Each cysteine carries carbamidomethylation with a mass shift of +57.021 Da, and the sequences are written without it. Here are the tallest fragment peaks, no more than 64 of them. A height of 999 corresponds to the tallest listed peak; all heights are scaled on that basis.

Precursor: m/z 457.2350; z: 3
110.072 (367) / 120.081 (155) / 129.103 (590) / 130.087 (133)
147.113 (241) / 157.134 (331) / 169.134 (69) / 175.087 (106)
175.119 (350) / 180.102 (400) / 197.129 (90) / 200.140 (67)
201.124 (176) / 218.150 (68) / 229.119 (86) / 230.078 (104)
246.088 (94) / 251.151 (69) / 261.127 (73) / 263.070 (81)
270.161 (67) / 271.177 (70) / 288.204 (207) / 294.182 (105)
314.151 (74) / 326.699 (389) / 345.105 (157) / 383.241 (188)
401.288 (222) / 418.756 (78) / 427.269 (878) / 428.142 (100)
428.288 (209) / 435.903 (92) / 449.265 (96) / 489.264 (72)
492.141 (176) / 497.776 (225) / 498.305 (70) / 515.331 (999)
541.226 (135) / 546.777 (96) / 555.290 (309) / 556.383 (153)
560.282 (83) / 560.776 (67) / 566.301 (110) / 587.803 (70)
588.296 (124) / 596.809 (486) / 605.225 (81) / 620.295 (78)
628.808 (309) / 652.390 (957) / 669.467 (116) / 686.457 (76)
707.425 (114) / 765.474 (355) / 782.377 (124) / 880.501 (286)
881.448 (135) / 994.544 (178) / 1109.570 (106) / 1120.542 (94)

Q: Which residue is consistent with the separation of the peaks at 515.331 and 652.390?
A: Spacing 137.059 -> histidine (H), residue mass 137.059.

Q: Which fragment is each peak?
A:
y1 175.119
y2 288.204
y3 401.288
y4 515.331
y5 652.390
y5^2+ 326.699
y6 765.474
y6^2+ 383.241
y7 880.501
y8 994.544
y8^2+ 497.776
y9 1109.570
y9^2+ 555.290
y10^2+ 628.808
b2 261.127
b5 605.225
y2-17 271.177
y4-17 498.305
y8-17^2+ 489.264
y9-17^2+ 546.777
y10-64^2+ 596.809
y10-17^2+ 620.295
b2-64 197.129
b5-64 541.226
parent-64^3+ 435.903
int DL-28 201.124
int DL 229.119
int DN 230.078
int LH 251.151
int M[+15.9949]D 263.070
int DND 345.105
int M[+15.9949]DND 492.141
imm. H 110.072

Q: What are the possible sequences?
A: IM[+15.9949]DNDLHNILR (confidence 0.99)

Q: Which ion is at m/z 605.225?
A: Ion b5 is the peak at m/z 605.225: the first 5 residues (IMDND), charge 1+.